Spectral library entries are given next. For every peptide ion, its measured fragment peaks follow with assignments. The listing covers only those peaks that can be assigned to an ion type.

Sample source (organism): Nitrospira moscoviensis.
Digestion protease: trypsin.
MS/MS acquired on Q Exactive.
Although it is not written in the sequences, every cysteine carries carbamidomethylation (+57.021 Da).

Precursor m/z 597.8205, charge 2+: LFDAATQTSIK
86.097; 999 (imm L/I)
120.080; 540 (imm F)
233.163; 505 (a2)
147.111; 183 (y1)
129.102; 173 (y1-H2O)
934.469; 172 (y9)
376.187; 123 (b3)
84.081; 123 (imm K-NH3)
819.446; 113 (y8)
130.086; 102 (y1-NH3)
261.159; 96 (b2)
263.101; 66 (internal-FD)
748.408; 59 (y7)
101.071; 54 (imm Q)
558.317; 46 (y5-H2O)
677.373; 44 (y6)
230.111; 40 (internal-TQ)
Match probability: 0.99

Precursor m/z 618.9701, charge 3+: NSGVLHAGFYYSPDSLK
136.075; 999 (imm Y)
559.307; 315 (y5)
129.102; 282 (y1-H2O)
646.339; 242 (y6)
174.086; 182 (a2)
147.111; 157 (y1)
347.228; 151 (y3)
883.436; 146 (b9)
809.398; 134 (y7)
202.081; 133 (b2)
442.222; 124 (b9(2+))
1176.549; 101 (y10)
300.118; 96 (internal-SPD)
260.195; 89 (y2)
1247.596; 82 (y11)
972.467; 78 (y8)
130.086; 78 (y1-NH3)
387.150; 73 (internal-SPDS)
486.726; 70 (y8(2+))
Match probability: 0.99